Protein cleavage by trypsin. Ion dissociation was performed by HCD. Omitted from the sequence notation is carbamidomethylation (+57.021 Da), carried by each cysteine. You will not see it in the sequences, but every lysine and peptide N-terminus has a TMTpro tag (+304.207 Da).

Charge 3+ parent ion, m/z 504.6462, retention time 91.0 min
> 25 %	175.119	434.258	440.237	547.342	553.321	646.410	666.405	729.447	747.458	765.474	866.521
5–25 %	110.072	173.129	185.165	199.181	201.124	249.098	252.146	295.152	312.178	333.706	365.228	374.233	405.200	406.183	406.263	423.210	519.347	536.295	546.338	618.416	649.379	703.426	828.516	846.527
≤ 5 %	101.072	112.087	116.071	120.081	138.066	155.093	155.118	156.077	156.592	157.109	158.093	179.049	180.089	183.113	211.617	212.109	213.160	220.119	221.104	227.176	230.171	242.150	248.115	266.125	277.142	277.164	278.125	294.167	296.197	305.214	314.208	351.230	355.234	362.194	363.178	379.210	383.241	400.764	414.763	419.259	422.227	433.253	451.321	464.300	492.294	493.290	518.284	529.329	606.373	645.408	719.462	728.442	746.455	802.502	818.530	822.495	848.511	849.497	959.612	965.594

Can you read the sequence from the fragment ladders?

Given a precursor m/z of 504.6462 and a charge of 3+, the neutral mass equals 1510.917 Da.

y series read C-terminus first; origin at water plus a proton (19.018):
y1 175.119: +156.101 = R
y2 312.178: +137.059 = H
y3 440.237: +128.059 = Q
y4 553.321: +113.084 = L/I
y5 666.405: +113.084 = L/I
y6 765.474: +99.069 = V
y7 866.521: +101.047 = T
y8 965.594: +99.073 = V
What is left from the last y ion to MH+: 546.33 = a gap that may be E + L/I, after taking off the terminal +304.21 (this step gives no order)

b-ion ladder, read starting at the N-terminus, from a single proton (1.007):
b1 434.258: +433.251 = E with the terminal +304.21
b2 547.342: +113.084 = L/I
b3 646.410: +99.068 = V
b4 747.458: +101.048 = T
b5 846.527: +99.069 = V
b6 959.612: +113.085 = L/I

Match: ELVTVLLQHR, calculated mass 1510.916 Da. The masses do not tell L from I, so that choice is not read from the ladders.

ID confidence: 0.99
Fragment matches: 175.119: y1, 312.178: y2, 156.592: y2(2+), 440.237: y3, 553.321: y4, 277.164: y4(2+), 666.405: y5, 333.706: y5(2+), 765.474: y6, 383.241: y6(2+), 866.521: y7, 965.594: y8, 434.258: b1, 547.342: b2, 646.410: b3, 747.458: b4, 846.527: b5, 959.612: b6, 157.109: y1-H2O, 158.093: y1-NH3, 294.167: y2-H2O, 295.152: y2-NH3, 422.227: y3-H2O, 423.210: y3-NH3, 212.109: y3-NH3(2+), 536.295: y4-NH3, 649.379: y5-NH3, 848.511: y7-H2O, 849.497: y7-NH3, 529.329: b2-H2O, 729.447: b4-H2O, 828.516: b5-H2O, 406.263: a1, 519.347: a2, 618.416: a3, 719.462: a4, 818.530: a5, 173.129: int(VT-CO), 183.113: int(VT-H2O), 185.165: int(LV-CO), 199.181: int(LL-CO), 201.124: int(VT), 213.160: int(LV), 227.176: int(LL), 242.150: int(LQ), 266.125: int(QH), 296.197: int(LVT-H2O), 314.208: int(LVT), 355.234: int(LLQ), 379.210: int(LQH), 492.294: int(LLQH), 101.072: imm(Q), 110.072: imm(H), 112.087: imm(R-NH3), 305.214: whole tag